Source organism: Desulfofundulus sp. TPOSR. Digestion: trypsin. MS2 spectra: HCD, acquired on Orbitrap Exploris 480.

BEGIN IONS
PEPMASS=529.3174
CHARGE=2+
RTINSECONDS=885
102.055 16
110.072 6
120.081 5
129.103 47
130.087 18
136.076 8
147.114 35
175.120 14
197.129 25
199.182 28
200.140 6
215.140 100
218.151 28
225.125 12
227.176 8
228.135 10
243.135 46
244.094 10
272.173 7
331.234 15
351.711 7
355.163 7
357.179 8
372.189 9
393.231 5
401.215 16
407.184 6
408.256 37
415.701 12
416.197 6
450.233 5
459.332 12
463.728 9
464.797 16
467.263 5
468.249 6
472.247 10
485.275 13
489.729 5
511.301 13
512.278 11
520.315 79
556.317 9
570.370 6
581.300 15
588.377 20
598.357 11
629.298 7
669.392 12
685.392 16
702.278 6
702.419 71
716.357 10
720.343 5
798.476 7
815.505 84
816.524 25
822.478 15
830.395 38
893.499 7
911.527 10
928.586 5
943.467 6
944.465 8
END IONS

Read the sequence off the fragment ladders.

The 2+ precursor ion, m/z 529.3174, has neutral mass 1056.620 Da.

y series from the C-terminal end, starting value H2O + H+ (19.018):
y1 147.114: +128.096 = K
y2 218.151: +71.037 = A
y3 331.234: +113.083 = L/I
y4 459.332: +128.098 = K
y5 588.377: +129.045 = E
y6 702.419: +114.042 = N
y7 815.505: +113.086 = L/I
y8 928.586: +113.081 = L/I
Between the last y ion and the whole peptide (MH+): 129.04 = E

Here is the b series, read from the N-terminus and starting from a proton (1.007):
b2 243.135: +242.128 = possibly E + L/I, or K + N (order not shown)
b 911.527: +668.392 = an unassigned stretch
Going from the last b ion to the whole peptide (MH+ minus water): 128.09 = K

It matches ELLNEKIAK, which is 1056.618 Da by calculation. Telling L from I takes more than these masses.

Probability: 99%
What each peak is: 102.055 -> a(1); 129.103 -> y(1)-H2O; 130.087 -> y(1)-NH3; 147.114 -> y(1); 199.182 -> int(LL-CO); 200.140 -> y(2)-H2O; 215.140 -> a(2); 218.151 -> y(2); 225.125 -> b(2)-H2O; 227.176 -> int(LL); 228.135 -> int(LN); 243.135 -> b(2); 244.094 -> int(NE); 331.234 -> y(3); 351.711 -> y(6)²⁺; 357.179 -> int(LNE); 372.189 -> int(NEK); 408.256 -> y(7)²⁺; 459.332 -> y(4); 464.797 -> y(8)²⁺; 485.275 -> int(LNEK); 520.315 -> p-H2O²⁺; 570.370 -> y(5)-H2O; 581.300 -> b(5)-H2O; 588.377 -> y(5); 685.392 -> y(6)-NH3; 702.419 -> y(6); 798.476 -> y(7)-NH3; 815.505 -> y(7); 822.478 -> b(7)-H2O; 911.527 -> b(8); 928.586 -> y(8)